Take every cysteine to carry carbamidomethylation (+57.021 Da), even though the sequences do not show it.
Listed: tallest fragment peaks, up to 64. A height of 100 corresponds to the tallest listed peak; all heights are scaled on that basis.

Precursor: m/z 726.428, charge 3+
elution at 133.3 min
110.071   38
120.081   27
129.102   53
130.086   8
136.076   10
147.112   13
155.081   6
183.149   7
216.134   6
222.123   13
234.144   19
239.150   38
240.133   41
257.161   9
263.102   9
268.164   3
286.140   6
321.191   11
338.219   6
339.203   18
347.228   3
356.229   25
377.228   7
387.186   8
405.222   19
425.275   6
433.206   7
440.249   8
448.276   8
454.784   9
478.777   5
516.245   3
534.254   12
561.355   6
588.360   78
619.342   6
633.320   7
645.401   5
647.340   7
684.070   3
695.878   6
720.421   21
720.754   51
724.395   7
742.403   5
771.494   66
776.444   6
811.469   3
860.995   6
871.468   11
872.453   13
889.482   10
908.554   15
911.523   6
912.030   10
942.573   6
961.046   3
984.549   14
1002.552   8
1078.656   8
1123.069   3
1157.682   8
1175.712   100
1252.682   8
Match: QKVTGLDFIPGLHPILTLSK (confidence 0.99)
Matched intensity: 87% | Bond coverage: 14 of 19 | Protein: Leptin (LEP, P41159)
Matched peaks: 110.071 H immonium, 120.081 b2-H2O(2+), 129.102 y1-H2O, 130.086 y1-NH3, 147.112 y1, 155.081 internal-PG, 216.134 y2-H2O, 234.144 y2, 239.150 b2-H2O, 240.133 b2-NH3, 257.161 b2, 263.102 internal-DF, 268.164 internal-IPG, 286.140 internal-GLD, 338.219 b3-H2O, 339.203 b3-NH3, 347.228 y3, 356.229 b3, 387.186 internal-TGLD, 405.222 internal-PGLH, 425.275 internal-PILT, 433.206 internal-GLDF, 440.249 b4-NH3, 448.276 y4, 454.784 y8(2+), 561.355 y5, 588.360 y11(2+), 720.421 precursor-H2O(3+), 720.754 precursor-NH3(3+), 724.395 b7-H2O, 742.403 b7, 771.494 y7, 860.995 y16(2+), 871.468 b8-H2O, 872.453 b8-NH3, 889.482 b8, 908.554 y8, 911.523 y17(2+), 912.030 y17(2+) M+1, 961.046 y18(2+), 984.549 b9-H2O, 1002.552 b9, 1078.656 y10, 1175.712 y11, 1252.682 b12-NH3

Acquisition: The sample is from Homo sapiens. UPS1 standard protein mixture spiked at 100, 300 or 600 fmol; shotgun LC-MS/MS on a Q Exactive. Sample conditions: material: UPS1 protein standard spike-in; dose: 300 fmol UPS1; method: Q Exactive shotgun LC-MS/MS. Digestion: trypsin. Fragment ions were generated by HCD.